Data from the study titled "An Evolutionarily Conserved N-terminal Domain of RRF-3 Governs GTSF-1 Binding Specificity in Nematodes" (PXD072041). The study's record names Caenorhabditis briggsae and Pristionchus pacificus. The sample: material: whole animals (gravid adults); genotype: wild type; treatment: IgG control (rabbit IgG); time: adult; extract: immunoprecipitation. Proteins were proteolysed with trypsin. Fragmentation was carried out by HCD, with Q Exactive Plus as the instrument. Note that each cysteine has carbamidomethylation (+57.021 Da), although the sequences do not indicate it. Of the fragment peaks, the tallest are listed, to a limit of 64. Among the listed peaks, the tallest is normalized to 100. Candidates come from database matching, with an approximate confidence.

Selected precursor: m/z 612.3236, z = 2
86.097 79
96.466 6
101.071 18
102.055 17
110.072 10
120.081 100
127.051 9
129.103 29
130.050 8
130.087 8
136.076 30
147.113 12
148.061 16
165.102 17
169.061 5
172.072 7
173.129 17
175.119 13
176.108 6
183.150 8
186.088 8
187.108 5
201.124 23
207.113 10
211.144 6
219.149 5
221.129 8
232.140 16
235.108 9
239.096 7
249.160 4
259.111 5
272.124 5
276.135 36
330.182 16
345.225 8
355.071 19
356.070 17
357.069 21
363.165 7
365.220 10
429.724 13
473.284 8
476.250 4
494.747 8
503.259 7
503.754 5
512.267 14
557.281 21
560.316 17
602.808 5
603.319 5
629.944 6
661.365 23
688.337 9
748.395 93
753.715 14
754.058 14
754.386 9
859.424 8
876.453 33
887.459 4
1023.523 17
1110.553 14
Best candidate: LSFQSTSQLGR (confidence 99%)
Calculated monoisotopic mass: 1222.6306 Da
Precursor mass error: +1.7 ppm
Intensity explained: 61%
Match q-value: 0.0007
Protein: phosphoglucomutase (alpha-D-glucose-1,6-bisphosphate-dependent) (WBGene00112254, A0A8R1YGT6)
Protein positions: 1781-1791
Taxon: Pristionchus pacificus
Neutral mass: 1222.633 Da
Order not fixed by the main ion series: none
Peak identities:
86.097,L/I immonium
101.071,Q immonium
120.081,F immonium
173.129,a2
175.119,y1
201.124,b2
207.113,int(SF-CO)
232.140,y2
235.108,int(SF)
276.135,int(FQ)
330.182,b3-H2O
345.225,y3
363.165,int(SFQ)
429.724,y8-H2O^2
473.284,y4
476.250,b4
503.259,y9-H2O^2
503.754,y9-NH3^2
512.267,y9^2
560.316,y5
603.319,parent-H2O^2
661.365,y6
748.395,y7
859.424,y8-NH3
876.453,y8
1023.523,y9
1110.553,y10